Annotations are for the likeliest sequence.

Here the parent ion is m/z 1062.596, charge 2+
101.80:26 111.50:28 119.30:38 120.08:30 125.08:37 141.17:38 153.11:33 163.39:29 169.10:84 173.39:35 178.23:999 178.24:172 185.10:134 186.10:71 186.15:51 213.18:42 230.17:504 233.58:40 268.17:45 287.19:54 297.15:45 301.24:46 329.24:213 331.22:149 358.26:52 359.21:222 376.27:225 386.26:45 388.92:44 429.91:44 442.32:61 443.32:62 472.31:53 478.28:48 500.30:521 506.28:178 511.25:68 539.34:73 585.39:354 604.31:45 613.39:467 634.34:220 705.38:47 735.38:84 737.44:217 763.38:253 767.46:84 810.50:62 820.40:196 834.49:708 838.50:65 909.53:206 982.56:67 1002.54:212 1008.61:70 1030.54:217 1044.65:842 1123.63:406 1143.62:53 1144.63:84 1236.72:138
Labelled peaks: 376.27 -> y1, 539.34 -> y2, 737.44 -> y4, 834.49 -> y5, 359.21 -> b1, 506.28 -> b2, 634.34 -> b3, 763.38 -> b4, 820.40 -> b5, 1030.54 -> b7, 1143.62 -> b8, 358.26 -> y1-H2O, 331.22 -> a1, 478.28 -> a2, 735.38 -> a4, 1002.54 -> a7, 268.17 -> int GPL, 120.08 -> immonium F, 230.17 -> whole tag
Best hit: (tmt)-EFQEGPLLFPPTYK(tmt)
Assignment confidence: 99%
Mods: a TMT 6/10/11-plex tag on the N-terminus and a TMT 6/10/11-plex tag on K14
Elemental formula: C97[13C]8H156N18[15N]2O26
Monoisotopic mass: 2123.1709 Da
Matched intensity: 38%
Measured neutral mass: 2123.177 Da
Stretches of unproven order: P6-L7, P11-T12

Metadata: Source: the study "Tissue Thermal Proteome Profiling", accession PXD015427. Organism(s): Rattus norvegicus. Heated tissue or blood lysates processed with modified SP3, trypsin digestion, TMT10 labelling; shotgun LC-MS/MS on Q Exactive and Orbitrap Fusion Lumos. Proteins were subjected to digestion with trypsin. The spectra were recorded with HCD fragmentation.